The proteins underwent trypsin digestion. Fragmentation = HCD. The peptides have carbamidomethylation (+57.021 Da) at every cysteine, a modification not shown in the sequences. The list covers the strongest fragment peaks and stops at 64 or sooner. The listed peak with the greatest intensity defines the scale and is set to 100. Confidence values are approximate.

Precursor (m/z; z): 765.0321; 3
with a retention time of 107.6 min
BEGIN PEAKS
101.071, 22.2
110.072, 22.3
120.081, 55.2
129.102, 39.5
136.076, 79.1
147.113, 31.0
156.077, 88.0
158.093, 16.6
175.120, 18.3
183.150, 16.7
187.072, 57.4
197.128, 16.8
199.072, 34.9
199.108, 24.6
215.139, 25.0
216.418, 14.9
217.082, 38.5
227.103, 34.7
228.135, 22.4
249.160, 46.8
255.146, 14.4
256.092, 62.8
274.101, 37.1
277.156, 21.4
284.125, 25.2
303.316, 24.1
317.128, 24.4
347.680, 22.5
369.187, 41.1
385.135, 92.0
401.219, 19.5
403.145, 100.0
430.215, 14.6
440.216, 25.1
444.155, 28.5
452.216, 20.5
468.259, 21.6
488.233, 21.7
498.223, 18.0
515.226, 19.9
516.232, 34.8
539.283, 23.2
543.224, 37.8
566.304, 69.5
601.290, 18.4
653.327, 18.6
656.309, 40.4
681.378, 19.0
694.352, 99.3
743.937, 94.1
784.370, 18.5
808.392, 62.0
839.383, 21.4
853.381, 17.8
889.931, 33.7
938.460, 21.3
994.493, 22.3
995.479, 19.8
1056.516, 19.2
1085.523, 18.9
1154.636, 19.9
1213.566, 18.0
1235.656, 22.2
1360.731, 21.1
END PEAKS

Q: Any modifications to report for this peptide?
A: No modification to report.

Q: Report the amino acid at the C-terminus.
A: Histidine, written H.

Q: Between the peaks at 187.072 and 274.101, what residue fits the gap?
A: The two peaks differ by 87.029; this matches serine (S), residue mass 87.032.

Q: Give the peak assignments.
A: 101.071 -> imm(Q), 110.072 -> imm(H), 156.077 -> y1, 187.072 -> b2, 255.146 -> y2, 256.092 -> b3-H2O, 274.101 -> b3, 284.125 -> PEG internal, 317.128 -> GCV internal, 347.680 -> y6(2+), 369.187 -> y3, 385.135 -> b4-H2O, 403.145 -> b4, 430.215 -> GCVL internal, 440.216 -> VNPE internal, 444.155 -> PEGC internal, 468.259 -> y4, 488.233 -> a5, 498.223 -> b5-H2O, 516.232 -> b5, 539.283 -> PEVNV internal, 543.224 -> PEGCV internal, 656.309 -> PEGCVL internal, 694.352 -> y6, 808.392 -> y7, 994.493 -> y9, 1235.656 -> y11

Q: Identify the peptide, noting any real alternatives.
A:
1. DASEIPEGCVLQSVNPEVNVH: confident, 99%

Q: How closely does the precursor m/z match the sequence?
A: Against the calculated m/z of 765.0304, the error is +2.3 ppm.

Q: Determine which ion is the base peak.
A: m/z 403.145 is assigned as b4, that is, the first 4 residues (DASE), charge 1+.

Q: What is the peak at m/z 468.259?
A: m/z 468.259 = y4; the last 4 residues (VNVH), charge 1+.